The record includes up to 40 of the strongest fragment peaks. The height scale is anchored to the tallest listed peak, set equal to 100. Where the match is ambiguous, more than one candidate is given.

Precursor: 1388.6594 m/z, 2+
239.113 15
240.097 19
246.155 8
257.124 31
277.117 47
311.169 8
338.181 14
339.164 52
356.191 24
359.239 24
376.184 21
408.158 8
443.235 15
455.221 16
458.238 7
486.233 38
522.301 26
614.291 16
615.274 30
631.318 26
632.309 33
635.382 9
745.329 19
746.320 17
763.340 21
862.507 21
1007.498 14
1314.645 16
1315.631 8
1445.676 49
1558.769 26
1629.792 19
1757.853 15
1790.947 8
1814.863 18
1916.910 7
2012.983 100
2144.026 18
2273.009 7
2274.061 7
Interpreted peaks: y2 at 246.155, y3 at 359.239, y4 at 522.301, y5 at 635.382, y7 at 862.507, b2 at 240.097, b3 at 339.164, b4 at 486.233, b5 at 615.274, y20-H2O at 2144.026, y21-NH3 at 2274.061, a3 at 311.169, a4 at 458.238, GGAA internal at 257.124, VFE internal at 376.184, PTGGAA internal at 455.221
Candidate sequences:
1) (pyro)-QQVFEM(ox)PTGGAAIM(ox)HEGDNLLYLAR (medium)
2) (pyro)-QQVFEMPTGGAAIM(ox)H(ox)EGDNLLYLAR (very low)
Too few site-determining ions to place the modification firmly.

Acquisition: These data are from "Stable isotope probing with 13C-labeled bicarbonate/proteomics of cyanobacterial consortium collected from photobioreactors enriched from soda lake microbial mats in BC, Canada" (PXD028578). Sampled organism(s): Phormidium sp. OSCR. Stable isotope probing with 13C-bicarbonate combined with metaproteomics was used to follow carbon transfer from the cyanobacterium Candidatus Phormidium alkaliphilum to heterotrophic members of an alkaliphilic soda-lake consortium. Cultures from a stirred photobioreactor received 2% 13C bicarbonate under a 16:8 h light:dark cycle. Samples were taken initially and at the end of each day and night over two days. Experimental condition: material: cell pellet; treatment: 13C-bicarbonate (2% 13C); setting: stirred photobioreactor, 16:8 h light:dark. Protease: trypsin. Run on Q Exactive, fragmented with HCD.